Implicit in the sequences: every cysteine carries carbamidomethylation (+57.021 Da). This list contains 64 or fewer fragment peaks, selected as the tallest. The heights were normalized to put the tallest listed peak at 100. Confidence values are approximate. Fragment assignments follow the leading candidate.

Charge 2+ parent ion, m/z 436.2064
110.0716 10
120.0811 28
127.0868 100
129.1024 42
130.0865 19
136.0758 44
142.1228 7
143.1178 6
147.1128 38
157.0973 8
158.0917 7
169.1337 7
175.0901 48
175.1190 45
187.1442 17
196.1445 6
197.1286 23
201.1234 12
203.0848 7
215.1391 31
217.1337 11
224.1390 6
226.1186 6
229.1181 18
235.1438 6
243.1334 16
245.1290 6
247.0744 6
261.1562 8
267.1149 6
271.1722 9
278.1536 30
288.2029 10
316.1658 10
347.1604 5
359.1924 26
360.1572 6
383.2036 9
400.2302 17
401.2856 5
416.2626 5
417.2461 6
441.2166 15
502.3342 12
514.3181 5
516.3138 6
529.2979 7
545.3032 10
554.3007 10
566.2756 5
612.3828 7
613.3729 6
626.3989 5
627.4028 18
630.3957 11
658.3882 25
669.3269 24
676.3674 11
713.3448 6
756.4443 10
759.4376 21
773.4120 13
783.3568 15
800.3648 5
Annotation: 147.1128 = y1 | 278.1536 = y2 | 441.2166 = y3 | 554.3007 = y4 | 669.3269 = y5 | 800.3648 = y6 | 203.0848 = b2 | 129.1024 = y1-H2O | 130.0865 = y1-NH3 | 175.0901 = a2 | 360.1572 = MDL internal | 136.0758 = Y immonium
Proposed peptide: AMDLYMK
Probability correct: 0.55
Other candidates: AMDYLMK, 0.45
More than one peptide fits the precursor and some of the fragments.
Observed mass: 870.398 Da

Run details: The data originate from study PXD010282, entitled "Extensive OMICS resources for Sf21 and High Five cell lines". The study's record names Spodoptera frugiperda and Trichoplusia ni. Conditions of this sample: strain: Sf21; material: cells; extract: tryptic peptides, high pH reversed-phase prefractionated; method: MaxQuant Andromeda peak list, HCD FTMS. Protein digestion was performed with trypsin. These are deconvoluted peaks, so an ion of higher charge, the precursor included, can appear at its 1+ m/z.